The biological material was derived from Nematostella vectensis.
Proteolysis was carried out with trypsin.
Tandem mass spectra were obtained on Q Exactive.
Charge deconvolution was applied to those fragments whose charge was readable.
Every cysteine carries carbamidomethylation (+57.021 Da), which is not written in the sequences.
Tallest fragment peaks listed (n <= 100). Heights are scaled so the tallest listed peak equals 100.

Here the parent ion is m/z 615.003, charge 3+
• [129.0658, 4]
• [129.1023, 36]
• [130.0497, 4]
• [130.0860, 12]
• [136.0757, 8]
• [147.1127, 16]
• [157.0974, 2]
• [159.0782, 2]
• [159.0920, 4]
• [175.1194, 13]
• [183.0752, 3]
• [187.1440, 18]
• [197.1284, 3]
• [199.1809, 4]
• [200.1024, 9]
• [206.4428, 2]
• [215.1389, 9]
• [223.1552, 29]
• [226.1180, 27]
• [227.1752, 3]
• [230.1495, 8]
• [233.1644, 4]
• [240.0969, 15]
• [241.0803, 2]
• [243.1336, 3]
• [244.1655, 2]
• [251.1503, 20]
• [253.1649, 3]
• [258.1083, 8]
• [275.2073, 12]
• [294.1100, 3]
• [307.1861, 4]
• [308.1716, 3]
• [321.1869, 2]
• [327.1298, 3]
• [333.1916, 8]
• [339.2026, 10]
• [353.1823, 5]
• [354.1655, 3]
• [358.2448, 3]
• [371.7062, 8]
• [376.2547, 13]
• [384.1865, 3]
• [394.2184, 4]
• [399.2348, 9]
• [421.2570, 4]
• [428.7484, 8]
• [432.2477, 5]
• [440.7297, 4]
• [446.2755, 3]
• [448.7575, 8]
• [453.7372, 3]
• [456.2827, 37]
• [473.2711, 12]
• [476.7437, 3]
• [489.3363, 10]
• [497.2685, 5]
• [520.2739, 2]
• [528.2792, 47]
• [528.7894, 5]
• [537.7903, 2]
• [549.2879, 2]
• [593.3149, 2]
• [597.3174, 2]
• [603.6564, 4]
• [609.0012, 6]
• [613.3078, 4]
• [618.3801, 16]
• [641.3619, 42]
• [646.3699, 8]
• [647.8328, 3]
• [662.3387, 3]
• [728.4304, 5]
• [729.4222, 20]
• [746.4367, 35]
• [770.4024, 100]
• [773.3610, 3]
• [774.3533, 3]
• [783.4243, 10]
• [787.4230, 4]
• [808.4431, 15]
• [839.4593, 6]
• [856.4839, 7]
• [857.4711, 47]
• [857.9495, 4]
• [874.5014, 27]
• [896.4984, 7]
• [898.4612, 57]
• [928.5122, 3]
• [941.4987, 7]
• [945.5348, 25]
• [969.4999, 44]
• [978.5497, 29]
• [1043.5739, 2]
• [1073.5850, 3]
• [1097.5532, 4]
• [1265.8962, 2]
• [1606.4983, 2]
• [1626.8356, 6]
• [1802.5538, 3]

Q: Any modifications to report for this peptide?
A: No modifications to list.

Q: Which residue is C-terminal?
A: The residue is lysine (K).

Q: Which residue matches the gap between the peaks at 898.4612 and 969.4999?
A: Observed 71.0387, residue mass 71.0371, matched to alanine (A).

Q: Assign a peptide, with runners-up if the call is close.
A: LREELEQAQQELTKK, 0.99

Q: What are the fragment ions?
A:
129.1023 → y1-H2O
130.0860 → y1-NH3
147.1127 → y1
187.1440 → int LT-CO
197.1284 → int LT-H2O
200.1024 → int QA
215.1389 → int LT
230.1495 → int TK
240.0969 → int EQ-H2O
243.1336 → int EL
253.1649 → b2-NH3
258.1083 → int EQ
275.2073 → y2
321.1869 → b5²⁺
358.2448 → y3-H2O
376.2547 → y3
399.2348 → b3
428.7484 → y7-H2O²⁺
440.7297 → b7-H2O²⁺
473.2711 → y8²⁺
476.7437 → b8-NH3²⁺
489.3363 → y4
528.2792 → b4
528.7894 → y9-NH3²⁺
549.2879 → b9²⁺
593.3149 → y10-NH3²⁺
609.0012 → parent-H2O³⁺
613.3078 → b10²⁺
618.3801 → y5
641.3619 → b5
728.4304 → y6-H2O
746.4367 → y6
770.4024 → b6
856.4839 → y7-H2O
857.4711 → y7-NH3
874.5014 → y7
898.4612 → b7
928.5122 → y8-NH3
941.4987 → a8
945.5348 → y8
969.4999 → b8
1073.5850 → y9
1097.5532 → b9

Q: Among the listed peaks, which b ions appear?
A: b3, b4, b5, b6, b7, b8, b9 and b10.

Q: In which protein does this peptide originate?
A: Leucine zipper transcription factor-like protein 1 (NEMVEDRAFT_v1g91032, A7RRK9), residues 253 to 267.

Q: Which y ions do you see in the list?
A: y1, y2, y3, y4, y5, y6, y7, y8 and y9.

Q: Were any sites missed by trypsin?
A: Total missed: 2 (after R2 and K14).